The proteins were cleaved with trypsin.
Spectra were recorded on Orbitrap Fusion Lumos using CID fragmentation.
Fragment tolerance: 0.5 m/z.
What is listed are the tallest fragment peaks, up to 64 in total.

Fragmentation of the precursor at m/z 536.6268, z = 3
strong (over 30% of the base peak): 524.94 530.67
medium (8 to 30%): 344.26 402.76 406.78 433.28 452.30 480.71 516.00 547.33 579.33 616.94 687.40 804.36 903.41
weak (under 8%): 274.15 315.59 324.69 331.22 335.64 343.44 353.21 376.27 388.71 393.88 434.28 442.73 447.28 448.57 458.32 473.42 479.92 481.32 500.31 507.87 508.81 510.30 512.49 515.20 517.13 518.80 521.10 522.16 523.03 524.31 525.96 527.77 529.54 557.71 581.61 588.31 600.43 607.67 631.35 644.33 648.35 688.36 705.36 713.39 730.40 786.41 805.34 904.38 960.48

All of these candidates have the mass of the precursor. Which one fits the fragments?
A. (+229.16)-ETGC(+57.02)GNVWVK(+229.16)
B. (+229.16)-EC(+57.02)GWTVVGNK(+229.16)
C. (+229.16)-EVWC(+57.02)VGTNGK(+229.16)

Result: C, (+229.16)-EVWC(+57.02)VGTNGK(+229.16).

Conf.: very high, 99%
Matched peaks: 324.69 (y4^2) | 344.26 (y5-H2O^2) | 353.21 (y5^2) | 376.27 (y1) | 402.76 (y6^2) | 433.28 (y2) | 434.28 (y2 13C) | 452.30 (b5^2) | 480.71 (b6^2) | 530.67 (prec-H2O^3) | 547.33 (y3) | 579.33 (b8-H2O^2) | 588.31 (b8^2) | 616.94 (b9^2) | 644.33 (b3) | 648.35 (y4) | 687.40 (y5-H2O) | 705.36 (y5) | 804.36 (b4 or y6) | 903.41 (b5) | 904.38 (b5 13C) | 960.48 (b6)